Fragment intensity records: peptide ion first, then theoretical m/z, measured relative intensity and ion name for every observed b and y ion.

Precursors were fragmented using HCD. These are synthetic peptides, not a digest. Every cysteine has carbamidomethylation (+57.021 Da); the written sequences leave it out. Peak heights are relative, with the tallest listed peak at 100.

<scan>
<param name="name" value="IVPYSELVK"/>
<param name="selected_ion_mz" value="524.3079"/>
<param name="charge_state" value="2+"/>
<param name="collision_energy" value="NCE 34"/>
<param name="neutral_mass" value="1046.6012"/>
<mzs>147.113 213.160 246.181 310.213 359.265 418.232 488.308 575.340 689.350 738.403 835.456</mzs>
<intensities>29 24 14 5 8 97 4 40 13 53 100</intensities>
<ion>"y1" "b2" "y2" "b3" "y3" "y7²⁺" "y4" "y5" "b6" "y6" "y7"</ion>
</scan>

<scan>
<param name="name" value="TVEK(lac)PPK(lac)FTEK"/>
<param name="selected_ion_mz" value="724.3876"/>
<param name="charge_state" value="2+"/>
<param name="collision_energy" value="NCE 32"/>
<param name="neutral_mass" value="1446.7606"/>
<mzs>147.113 201.123 276.155 330.166 377.203 411.224 459.750 524.271 530.282 559.808 624.330 821.440 918.493 1118.609 1247.652</mzs>
<intensities>10 23 4 25 4 5 5 5 4 5 1 12 100 6 3</intensities>
<ion>"y1" "b2" "y2" "b3" "y3" "y6²⁺" "y7²⁺" "y4" "b4" "y8²⁺" "y9²⁺" "y6" "y7" "y8" "y9"</ion>
</scan>

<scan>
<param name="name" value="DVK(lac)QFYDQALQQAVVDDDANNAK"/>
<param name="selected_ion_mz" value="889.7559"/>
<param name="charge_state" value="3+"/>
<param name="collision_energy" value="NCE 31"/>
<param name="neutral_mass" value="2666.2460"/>
<mzs>147.113 215.103 218.150 332.193 415.219 446.236 484.722 517.273 543.277 548.751 584.269 630.297 632.300 640.812 690.346 694.326 747.327 804.389 850.416 853.409 853.923 862.354 903.457 907.929 960.971 961.422 968.436 1060.491 1062.995 1096.495 1111.516 1131.528 1167.532 1168.537 1259.586 1280.616 1387.645 1500.729 1571.766 1607.770 1814.852</mzs>
<intensities>14 17 13 17 59 31 13 17 23 6 8 4 16 2 28 2 21 7 2 16 4 69 1 1 2 100 7 59 1 3 2 32 23 5 16 6 5 3 1 1 1</intensities>
<ion>"y1" "b2" "y2" "y3" "b3" "y4" "b7²⁺" "y5" "b4" "b8²⁺" "b9²⁺" "y12²⁺" "y6" "b10²⁺" "b5" "y13²⁺" "y7" "b13²⁺" "y16²⁺" "b6" "b14²⁺" "y8" "b15²⁺" "y17²⁺" "b16²⁺" "y9" "b7" "y10" "y19²⁺" "b8" "b19²⁺" "y11" "b9" "b20²⁺" "y12" "b10" "y13" "y14" "y15" "b13" "y17"</ion>
</scan>

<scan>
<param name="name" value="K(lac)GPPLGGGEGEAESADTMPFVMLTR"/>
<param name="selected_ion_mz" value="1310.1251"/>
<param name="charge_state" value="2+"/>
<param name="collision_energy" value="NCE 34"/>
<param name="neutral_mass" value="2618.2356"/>
<mzs>175.119 258.145 276.167 355.198 389.251 452.250 520.291 565.334 619.360 622.356 863.481 994.521 1095.569 1181.556 1210.596 1281.633 1368.665 1497.708 1568.745 1754.809</mzs>
<intensities>42 44 15 58 19 16 50 19 14 22 96 17 79 100 32 27 45 26 52 26</intensities>
<ion>"y1" "b2" "y2" "b3" "y3" "b4" "y4" "b5" "y5" "b6" "y7" "y8" "y9" "y23²⁺" "y10" "y11" "y12" "y13" "y14" "y16"</ion>
</scan>

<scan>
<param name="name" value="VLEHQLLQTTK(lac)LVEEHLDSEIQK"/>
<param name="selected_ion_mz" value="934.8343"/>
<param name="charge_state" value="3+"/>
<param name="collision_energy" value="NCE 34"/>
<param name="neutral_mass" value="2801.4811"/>
<mzs>147.113 213.160 240.134 275.171 481.277 485.254 604.330 607.320 719.357 720.372 832.441 833.488 921.478 961.547 969.500 1163.642 1227.585 1326.654 1439.738</mzs>
<intensities>94 59 100 68 30 35 37 74 58 84 52 32 34 44 62 47 72 58 38</intensities>
<ion>"y1" "b2" "b4²⁺" "y2" "b8²⁺" "y8²⁺" "y5" "b5" "y6" "y12²⁺" "y7" "b7" "y15²⁺" "b8" "y8" "b10" "y10" "y11" "y12"</ion>
</scan>